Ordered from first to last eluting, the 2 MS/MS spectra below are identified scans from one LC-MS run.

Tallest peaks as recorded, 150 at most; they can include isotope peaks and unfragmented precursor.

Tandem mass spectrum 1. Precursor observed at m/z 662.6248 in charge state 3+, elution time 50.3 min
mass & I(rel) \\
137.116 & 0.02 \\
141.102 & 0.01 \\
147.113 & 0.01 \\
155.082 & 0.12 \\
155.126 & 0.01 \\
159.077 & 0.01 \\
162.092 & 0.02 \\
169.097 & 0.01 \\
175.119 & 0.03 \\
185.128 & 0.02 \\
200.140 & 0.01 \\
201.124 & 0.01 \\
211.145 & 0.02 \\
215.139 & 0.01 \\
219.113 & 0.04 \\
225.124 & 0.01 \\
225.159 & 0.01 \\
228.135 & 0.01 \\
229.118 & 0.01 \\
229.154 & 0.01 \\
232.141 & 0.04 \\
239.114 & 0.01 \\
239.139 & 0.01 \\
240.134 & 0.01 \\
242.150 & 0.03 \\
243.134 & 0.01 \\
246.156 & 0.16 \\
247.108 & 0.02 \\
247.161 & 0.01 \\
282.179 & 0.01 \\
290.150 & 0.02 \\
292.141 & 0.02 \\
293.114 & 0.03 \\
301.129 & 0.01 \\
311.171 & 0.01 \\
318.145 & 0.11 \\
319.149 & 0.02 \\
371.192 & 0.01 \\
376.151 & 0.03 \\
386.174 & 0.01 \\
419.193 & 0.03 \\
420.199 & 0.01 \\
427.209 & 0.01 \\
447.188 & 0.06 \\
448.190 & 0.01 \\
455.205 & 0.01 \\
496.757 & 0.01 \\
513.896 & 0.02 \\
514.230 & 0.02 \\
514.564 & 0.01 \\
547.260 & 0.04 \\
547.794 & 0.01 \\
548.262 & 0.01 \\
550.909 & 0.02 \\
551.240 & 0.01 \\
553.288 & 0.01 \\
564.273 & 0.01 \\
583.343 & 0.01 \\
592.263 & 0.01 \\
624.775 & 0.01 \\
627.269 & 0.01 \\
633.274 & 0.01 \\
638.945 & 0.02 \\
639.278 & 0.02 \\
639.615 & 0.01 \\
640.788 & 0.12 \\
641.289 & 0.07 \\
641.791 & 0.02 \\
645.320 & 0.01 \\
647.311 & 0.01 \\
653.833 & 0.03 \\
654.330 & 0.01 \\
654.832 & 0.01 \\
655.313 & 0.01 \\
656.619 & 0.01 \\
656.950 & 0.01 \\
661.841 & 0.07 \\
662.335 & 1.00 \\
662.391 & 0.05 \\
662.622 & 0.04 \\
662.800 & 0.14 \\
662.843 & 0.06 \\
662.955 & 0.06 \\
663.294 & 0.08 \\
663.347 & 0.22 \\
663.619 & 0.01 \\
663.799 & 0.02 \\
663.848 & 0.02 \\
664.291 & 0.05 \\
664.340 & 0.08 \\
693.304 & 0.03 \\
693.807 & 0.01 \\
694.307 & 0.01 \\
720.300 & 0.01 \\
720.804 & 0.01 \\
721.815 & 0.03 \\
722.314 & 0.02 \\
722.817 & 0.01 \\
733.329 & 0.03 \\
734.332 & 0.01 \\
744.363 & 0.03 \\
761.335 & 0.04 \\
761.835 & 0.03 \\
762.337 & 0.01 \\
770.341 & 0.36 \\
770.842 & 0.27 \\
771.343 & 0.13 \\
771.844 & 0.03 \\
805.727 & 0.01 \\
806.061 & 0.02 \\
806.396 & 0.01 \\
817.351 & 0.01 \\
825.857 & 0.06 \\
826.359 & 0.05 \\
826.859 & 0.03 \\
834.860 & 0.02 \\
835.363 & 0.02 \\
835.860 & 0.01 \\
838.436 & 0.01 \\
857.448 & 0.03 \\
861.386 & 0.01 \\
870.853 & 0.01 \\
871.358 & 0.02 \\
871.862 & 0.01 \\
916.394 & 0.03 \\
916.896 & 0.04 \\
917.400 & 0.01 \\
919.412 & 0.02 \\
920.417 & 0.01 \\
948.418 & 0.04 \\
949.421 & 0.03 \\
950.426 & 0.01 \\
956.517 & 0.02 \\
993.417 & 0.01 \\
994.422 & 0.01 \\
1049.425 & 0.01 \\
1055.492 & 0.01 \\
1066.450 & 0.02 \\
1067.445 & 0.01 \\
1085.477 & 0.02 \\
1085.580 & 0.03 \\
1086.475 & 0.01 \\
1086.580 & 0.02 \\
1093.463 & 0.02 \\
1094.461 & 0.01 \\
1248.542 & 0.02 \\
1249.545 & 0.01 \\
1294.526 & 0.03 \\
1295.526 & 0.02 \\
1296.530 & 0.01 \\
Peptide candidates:
1. (+26)-AGYEPGHYHSQADWDAR, probability 85%
Ions assigned:
155.082,b_2
175.119,y_1
246.156,y_2
247.161,y_2 isotope
290.150,a_3
292.141,internal PGH
293.114,internal YE
301.129,internal HY
318.145,b_3
319.149,b_3 isotope
419.193,a_4
420.199,a_4 isotope
447.188,b_4
448.190,b_4 isotope
455.205,internal PGHY
547.260,y_4
548.262,y_4 isotope
592.263,internal PGHYH
624.775,y_10^2+
627.269,b_11^2+
656.619,prec-18^3+
656.950,prec-18^3+ isotope
662.622,prec^3+
662.955,prec^3+ isotope
663.294,prec^3+ 2nd isotope
693.304,y_11^2+
693.807,y_11^2+ isotope
694.307,y_11^2+ 2nd isotope
720.300,b_13^2+
720.804,b_13^2+ isotope
721.815,y_12^2+
722.314,y_12^2+ isotope
722.817,y_12^2+ 2nd isotope
733.329,y_6
734.332,y_6 isotope
761.335,y_13-18^2+
761.835,y_13-18^2+ isotope
762.337,y_13-18^2+ 2nd isotope
770.341,y_13^2+
770.842,y_13^2+ isotope
771.343,y_13^2+ 2nd isotope
771.844,y_13^2+ 3rd isotope
825.857,y_14-18^2+
826.359,y_14-18^2+ isotope
826.859,y_14-18^2+ 2nd isotope
834.860,y_14^2+
835.363,y_14^2+ isotope
835.860,y_14^2+ 2nd isotope
861.386,y_7
870.853,b_15^2+
871.358,b_15^2+ isotope
871.862,b_15^2+ 2nd isotope
916.394,y_15^2+
916.896,y_15^2+ isotope
917.400,y_15^2+ 2nd isotope
948.418,y_8
949.421,y_8 isotope
950.426,y_8 2nd isotope
1085.477,y_9
1086.475,y_9 isotope
1248.542,y_10
1249.545,y_10 isotope

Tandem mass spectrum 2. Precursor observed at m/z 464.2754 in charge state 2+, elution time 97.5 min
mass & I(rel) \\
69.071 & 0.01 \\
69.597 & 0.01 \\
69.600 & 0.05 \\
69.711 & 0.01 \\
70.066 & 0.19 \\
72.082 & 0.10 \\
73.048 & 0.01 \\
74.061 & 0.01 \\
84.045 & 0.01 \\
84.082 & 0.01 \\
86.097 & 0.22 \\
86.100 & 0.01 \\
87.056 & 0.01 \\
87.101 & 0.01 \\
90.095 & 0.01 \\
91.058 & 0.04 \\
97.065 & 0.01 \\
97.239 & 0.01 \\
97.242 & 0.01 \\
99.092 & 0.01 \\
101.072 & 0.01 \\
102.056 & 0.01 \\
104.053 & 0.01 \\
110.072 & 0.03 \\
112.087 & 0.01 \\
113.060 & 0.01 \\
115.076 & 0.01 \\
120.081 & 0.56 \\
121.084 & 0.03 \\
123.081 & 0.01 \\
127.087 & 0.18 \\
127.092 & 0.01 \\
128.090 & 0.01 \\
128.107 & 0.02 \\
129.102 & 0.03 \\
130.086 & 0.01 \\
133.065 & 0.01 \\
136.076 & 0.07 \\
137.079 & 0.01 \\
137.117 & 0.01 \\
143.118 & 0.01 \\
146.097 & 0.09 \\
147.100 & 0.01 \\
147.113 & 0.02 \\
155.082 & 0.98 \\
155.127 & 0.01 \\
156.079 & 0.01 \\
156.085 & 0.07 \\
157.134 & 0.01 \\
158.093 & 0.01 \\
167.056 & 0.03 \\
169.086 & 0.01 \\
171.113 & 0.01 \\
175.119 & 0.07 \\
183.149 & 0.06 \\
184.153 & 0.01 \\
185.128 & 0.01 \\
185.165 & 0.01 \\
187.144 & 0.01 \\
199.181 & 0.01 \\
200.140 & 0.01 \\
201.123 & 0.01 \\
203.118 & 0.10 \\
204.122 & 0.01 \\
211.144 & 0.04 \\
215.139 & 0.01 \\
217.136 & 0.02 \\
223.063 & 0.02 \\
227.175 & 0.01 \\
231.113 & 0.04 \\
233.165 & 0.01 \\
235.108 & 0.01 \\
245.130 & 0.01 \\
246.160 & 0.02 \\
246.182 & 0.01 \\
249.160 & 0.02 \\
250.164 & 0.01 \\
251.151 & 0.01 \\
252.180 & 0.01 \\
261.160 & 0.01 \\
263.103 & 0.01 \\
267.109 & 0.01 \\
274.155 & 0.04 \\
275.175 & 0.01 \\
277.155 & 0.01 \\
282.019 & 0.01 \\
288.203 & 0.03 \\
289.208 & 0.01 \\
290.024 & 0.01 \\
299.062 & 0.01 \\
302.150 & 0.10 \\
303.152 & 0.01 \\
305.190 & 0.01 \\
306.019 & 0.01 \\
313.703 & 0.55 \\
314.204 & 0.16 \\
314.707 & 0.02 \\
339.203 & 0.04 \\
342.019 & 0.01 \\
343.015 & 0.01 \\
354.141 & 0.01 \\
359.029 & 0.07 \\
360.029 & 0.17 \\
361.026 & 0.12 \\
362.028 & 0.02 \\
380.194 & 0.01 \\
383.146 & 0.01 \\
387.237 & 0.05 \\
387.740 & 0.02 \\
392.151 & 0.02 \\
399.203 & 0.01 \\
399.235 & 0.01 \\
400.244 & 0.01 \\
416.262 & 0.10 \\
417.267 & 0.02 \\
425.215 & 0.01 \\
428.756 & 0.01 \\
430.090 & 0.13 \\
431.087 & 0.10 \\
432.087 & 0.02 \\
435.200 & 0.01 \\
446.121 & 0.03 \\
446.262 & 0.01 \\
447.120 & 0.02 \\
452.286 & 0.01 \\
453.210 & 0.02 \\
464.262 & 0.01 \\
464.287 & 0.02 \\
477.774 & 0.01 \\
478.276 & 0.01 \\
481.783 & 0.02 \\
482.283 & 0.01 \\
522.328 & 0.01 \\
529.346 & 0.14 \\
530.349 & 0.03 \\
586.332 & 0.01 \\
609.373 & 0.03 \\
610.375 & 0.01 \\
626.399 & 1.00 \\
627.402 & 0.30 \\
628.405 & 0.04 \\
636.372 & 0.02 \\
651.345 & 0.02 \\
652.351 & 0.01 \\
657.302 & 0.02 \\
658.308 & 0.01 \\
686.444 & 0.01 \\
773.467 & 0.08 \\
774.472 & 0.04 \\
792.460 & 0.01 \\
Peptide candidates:
1. (+26)-AGFPLQLR, probability 85%
Ions assigned:
70.066,Imm-P
84.045,Imm-Q-17
86.097,Imm-L/I
87.101,Imm-L/I isotope
101.072,Imm-Q
112.087,Imm-R-17
120.081,Imm-F
121.084,Imm-F isotope
127.087,a_2
128.090,a_2 isotope
155.082,b_2
156.085,b_2 isotope
158.093,y_1-17
175.119,y_1
183.149,internal PL-28
184.153,internal PL-28 isotope
211.144,internal PL
245.130,internal FP
274.155,a_3
288.203,y_2
289.208,y_2 isotope
302.150,b_3
303.152,b_3 isotope
305.190,y_5-17^2+
313.703,y_5^2+
314.204,y_5^2+ isotope
314.707,y_5^2+ 2nd isotope
339.203,internal PLQ
387.237,y_6^2+
387.740,y_6^2+ isotope
399.203,b_4
399.235,y_3-17
416.262,y_3
417.267,y_3 isotope
452.286,internal PLQL
529.346,y_4
530.349,y_4 isotope
609.373,y_5-17
610.375,y_5-17 isotope
626.399,y_5
627.402,y_5 isotope
628.405,y_5 2nd isotope
773.467,y_6
774.472,y_6 isotope

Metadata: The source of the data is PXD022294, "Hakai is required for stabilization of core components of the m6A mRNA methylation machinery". The material is from Drosophila melanogaster. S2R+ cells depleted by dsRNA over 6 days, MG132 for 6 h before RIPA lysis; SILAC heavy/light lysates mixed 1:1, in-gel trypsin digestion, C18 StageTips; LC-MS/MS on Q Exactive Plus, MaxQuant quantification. Experimental condition: strain: S2R+; material: cells; silac mix: Hakai knockdown (heavy) vs lacZ control knockdown (light), forward. Digest: trypsin. Instrument used: Q Exactive Plus. Fragmentation used: HCD.